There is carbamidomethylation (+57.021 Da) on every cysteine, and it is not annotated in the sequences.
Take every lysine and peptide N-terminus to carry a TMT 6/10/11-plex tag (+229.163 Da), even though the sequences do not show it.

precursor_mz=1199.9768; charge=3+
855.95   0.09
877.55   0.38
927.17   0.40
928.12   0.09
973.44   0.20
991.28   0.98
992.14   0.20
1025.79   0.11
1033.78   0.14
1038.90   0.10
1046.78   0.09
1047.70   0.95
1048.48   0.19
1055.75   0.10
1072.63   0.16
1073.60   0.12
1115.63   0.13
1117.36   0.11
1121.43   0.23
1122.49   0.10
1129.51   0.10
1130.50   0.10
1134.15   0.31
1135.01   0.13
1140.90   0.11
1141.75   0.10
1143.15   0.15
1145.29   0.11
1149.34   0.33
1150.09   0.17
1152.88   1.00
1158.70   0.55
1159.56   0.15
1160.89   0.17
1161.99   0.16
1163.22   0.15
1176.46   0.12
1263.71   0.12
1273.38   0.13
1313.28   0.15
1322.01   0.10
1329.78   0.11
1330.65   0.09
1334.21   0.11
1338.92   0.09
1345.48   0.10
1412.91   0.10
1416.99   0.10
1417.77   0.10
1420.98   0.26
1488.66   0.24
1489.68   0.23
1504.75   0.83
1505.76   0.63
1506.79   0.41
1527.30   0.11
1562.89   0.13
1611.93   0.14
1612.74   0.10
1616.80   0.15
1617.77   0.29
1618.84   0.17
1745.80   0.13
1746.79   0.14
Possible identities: {"LEDSLWVSLTDQHVQLPMAMTAENLAVK": "secure, 99%"}
Elemental formula: C154[13C]8H263N37[15N]2O48S2 | Bond coverage: 8 of 27 | Source protein: 3-ketoacyl-CoA thiolase, mitochondrial (ACAA2, P42765) | Position in protein: 144-171 | Organism: Homo sapiens | Neutral mass: 3596.909 Da | Residues the ladder does not order: L1-V7, S8-D11, P17-V27
Peak assignments: {"1504.75": "y12", "1617.77": "y13", "1745.80": "y14", "1055.75": "y17(2+)", "1263.71": "y21(2+)", "1072.63": "b7", "1488.66": "b11", "1616.80": "b12", "877.55": "b13(2+)", "927.17": "b14(2+)", "1047.70": "b16(2+)", "1611.93": "b27(2+)", "973.44": "b6 or y7", "991.28": "b15(2+) or y16(2+)", "1313.28": "y22(2+) or b21(2+)", "1073.60": "b7 13C", "1489.68": "b11 13C", "1505.76": "y12 13C", "1618.84": "y13 13C", "1746.79": "y14 13C"}

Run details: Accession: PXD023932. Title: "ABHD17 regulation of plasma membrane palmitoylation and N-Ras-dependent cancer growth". The material is from Homo sapiens. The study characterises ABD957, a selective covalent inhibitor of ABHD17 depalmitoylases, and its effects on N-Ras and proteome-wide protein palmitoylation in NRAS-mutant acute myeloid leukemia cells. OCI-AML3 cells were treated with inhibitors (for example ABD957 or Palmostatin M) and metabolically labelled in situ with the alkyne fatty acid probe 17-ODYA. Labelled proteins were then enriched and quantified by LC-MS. Experimental condition: strain: OCI-AML3; material: cells. Peptides were produced with trypsin as the protease. The fragmentation method was CID. Fragment m/z values are accurate only to about 0.5.